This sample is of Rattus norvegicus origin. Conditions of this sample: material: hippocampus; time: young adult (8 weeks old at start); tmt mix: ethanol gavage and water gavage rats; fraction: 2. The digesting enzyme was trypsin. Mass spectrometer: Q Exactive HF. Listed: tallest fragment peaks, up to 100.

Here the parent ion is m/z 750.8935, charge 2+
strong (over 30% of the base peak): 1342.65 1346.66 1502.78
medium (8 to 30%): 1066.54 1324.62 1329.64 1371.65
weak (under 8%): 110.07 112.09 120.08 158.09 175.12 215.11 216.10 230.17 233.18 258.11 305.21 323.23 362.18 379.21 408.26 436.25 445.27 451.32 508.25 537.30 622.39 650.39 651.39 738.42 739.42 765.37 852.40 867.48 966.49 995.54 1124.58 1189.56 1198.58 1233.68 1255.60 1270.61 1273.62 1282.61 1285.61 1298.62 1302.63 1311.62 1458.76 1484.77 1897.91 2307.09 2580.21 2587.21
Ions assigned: Imm-R-17 112.09; Imm-F 120.08; y1-17 158.09; y1 175.12; y2-17 215.11; intact tag 305.21; y3-17 362.18; y3 379.21; a1 408.26; b1 436.25; y4 508.25; b2 537.30; a3 622.39; b3 650.39
What it could be:
1. [TMTpro]-MTISQQEFGR (probable)
Theoretical neutral mass: 1499.7727 Da; Precursor error: -0.2 ppm; Bonds covered: 6 of 9